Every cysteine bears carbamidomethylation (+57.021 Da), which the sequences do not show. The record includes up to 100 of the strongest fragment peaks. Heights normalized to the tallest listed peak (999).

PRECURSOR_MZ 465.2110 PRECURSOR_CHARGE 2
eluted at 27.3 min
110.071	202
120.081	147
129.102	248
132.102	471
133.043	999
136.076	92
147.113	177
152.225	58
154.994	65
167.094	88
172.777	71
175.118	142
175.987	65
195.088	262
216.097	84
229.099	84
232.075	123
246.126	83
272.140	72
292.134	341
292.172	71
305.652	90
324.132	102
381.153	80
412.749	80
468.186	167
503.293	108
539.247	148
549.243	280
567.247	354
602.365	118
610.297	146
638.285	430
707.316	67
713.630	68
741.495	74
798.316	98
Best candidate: GHEGSVACL
Est. probability: 99%
Other possibilities: none in contention
PTMs: only the fixed ones | Elemental formula: C37H60N12O14S | Monoisotopic mass: 928.4073 Da | Mass error: +0.2 ppm | Explained intensity: 65% | Protein match: WD repeat and FYVE domain-containing protein 1 (WDFY1, Q8IWB7) | Position in protein: 197-205 | Stretches of unproven order: G1-H2
Annotated peaks: 132.102 y1; 292.134 y2; 195.088 b2; 324.132 b3; 381.153 b4; 468.186 b5; 567.247 b6; 638.285 b7; 798.316 b8; 549.243 b6-H2O; 167.094 a2; 610.297 a7; 232.075 int. AC; 110.071 immonium H; 133.043 immonium C(cam)

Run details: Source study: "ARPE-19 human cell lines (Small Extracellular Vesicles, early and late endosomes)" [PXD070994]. Taxonomy: Homo sapiens. Sample details: strain: ARPE-19; material: late endosomes; genotype: wild type. Protease: trypsin. Acquired on Q Exactive HF.